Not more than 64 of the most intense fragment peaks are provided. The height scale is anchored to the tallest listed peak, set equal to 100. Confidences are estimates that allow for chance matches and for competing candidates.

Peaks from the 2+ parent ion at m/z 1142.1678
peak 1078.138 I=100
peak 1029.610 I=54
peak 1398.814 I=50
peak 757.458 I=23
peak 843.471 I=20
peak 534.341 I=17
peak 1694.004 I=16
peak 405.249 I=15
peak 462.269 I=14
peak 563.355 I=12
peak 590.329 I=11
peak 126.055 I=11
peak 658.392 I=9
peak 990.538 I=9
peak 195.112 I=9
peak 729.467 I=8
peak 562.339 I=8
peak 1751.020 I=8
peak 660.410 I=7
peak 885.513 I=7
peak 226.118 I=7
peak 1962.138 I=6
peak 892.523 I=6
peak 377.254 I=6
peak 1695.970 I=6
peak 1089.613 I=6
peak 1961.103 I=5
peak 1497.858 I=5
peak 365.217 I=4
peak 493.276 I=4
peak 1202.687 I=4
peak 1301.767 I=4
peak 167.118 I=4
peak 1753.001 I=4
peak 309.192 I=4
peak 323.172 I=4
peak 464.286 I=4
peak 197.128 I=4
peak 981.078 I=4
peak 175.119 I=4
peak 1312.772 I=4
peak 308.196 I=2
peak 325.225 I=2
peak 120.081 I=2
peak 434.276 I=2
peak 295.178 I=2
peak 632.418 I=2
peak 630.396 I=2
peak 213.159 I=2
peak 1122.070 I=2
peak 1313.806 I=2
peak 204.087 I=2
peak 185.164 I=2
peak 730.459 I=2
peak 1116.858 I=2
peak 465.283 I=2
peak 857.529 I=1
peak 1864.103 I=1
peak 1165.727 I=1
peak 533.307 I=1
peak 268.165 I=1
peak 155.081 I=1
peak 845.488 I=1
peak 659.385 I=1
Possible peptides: {"GAPPPLGPVVPVLVFPPDLVFR": "99%"}
Elemental formula: C113H175N25O25; Mass error: +0.9 ppm; Protein match: Motile sperm domain-containing protein 3 (MOSPD3, O75425); Residues: 23-44
Fragment annotation:
peak 1078.138 I=100 "y_20++"
peak 1029.610 I=54 "y_19++"
peak 1398.814 I=50 "y_12"
peak 757.458 I=23 "?"
peak 843.471 I=20 "y_7"
peak 534.341 I=17 "y_4"
peak 1694.004 I=16 "y_15"
peak 405.249 I=15 "int PPPL"
peak 462.269 I=14 "int PPPLG"
peak 563.355 I=12 "int PLGPVV"
peak 590.329 I=11 "b_7"
peak 126.055 I=11 "?"
peak 658.392 I=9 "?"
peak 990.538 I=9 "y_8"
peak 195.112 I=9 "int PP"
peak 729.467 I=8 "?"
peak 562.339 I=8 "?"
peak 1751.020 I=8 "y_16"
peak 660.410 I=7 "?"
peak 885.513 I=7 "b_10"
peak 226.118 I=7 "b_3"
peak 1962.138 I=6 "b_20"
peak 892.523 I=6 "?"
peak 377.254 I=6 "?"
peak 1695.970 I=6 "?"
peak 1089.613 I=6 "y_9"
peak 1961.103 I=5 "?"
peak 1497.858 I=5 "?"
peak 365.217 I=4 "int PPLG"
peak 493.276 I=4 "?"
peak 1202.687 I=4 "y_10"
peak 1301.767 I=4 "y_11"
peak 167.118 I=4 "int PP-CO"
peak 1753.001 I=4 "?"
peak 309.192 I=4 "?"
peak 323.172 I=4 "b_4"
peak 464.286 I=4 "int PLGPV"
peak 197.128 I=4 "int PV"
peak 981.078 I=4 "y_18++"
peak 175.119 I=4 "y_1"
peak 1312.772 I=4 "?"
peak 308.196 I=2 "int PPL"
peak 325.225 I=2 "?"
peak 120.081 I=2 "imm F"
peak 434.276 I=2 "?"
peak 295.178 I=2 "a_4"
peak 632.418 I=2 "?"
peak 630.396 I=2 "?"
peak 213.159 I=2 "int VL"
peak 1122.070 I=2 "?"
peak 1313.806 I=2 "?"
peak 204.087 I=2 "?"
peak 185.164 I=2 "int VL-CO"
peak 730.459 I=2 "?"
peak 1116.858 I=2 "?"
peak 465.283 I=2 "?"
peak 857.529 I=1 "a_10"
peak 1864.103 I=1 "y_17"
peak 1165.727 I=1 "?"
peak 533.307 I=1 "b_6"
peak 268.165 I=1 "int PLG"
peak 155.081 I=1 "int GP"
peak 845.488 I=1 "?"
peak 659.385 I=1 "?"

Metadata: Organism(s): Homo sapiens. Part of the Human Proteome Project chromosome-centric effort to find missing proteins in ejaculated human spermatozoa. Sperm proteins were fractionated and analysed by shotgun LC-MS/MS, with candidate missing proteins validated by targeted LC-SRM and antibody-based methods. The sample: material: ejaculated spermatozoa. The digesting enzyme was trypsin. Fragmented by HCD.